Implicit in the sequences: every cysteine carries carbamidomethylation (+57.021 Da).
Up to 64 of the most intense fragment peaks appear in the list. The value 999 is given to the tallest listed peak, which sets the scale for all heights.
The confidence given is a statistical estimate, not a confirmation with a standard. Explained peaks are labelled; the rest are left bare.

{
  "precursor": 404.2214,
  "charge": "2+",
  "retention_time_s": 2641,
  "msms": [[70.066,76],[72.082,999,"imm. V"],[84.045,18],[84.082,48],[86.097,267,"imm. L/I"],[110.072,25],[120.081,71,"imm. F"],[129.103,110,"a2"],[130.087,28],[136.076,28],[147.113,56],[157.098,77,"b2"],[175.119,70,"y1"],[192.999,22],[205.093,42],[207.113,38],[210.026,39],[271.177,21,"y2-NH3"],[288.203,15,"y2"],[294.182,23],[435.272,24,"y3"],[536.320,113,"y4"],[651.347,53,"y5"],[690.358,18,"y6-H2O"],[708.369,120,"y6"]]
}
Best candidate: VGDTFIR (firm)
Chemical formula: C36H58N10O11 | Explained intensity: 82% | Backbone bonds with an ion: 6 of 6 | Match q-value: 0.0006 | Precursor neutral mass: 806.428 Da | Residues whose order the peaks leave open: none

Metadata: Proteins were proteolysed with trypsin. Analysis was carried out on Q Exactive.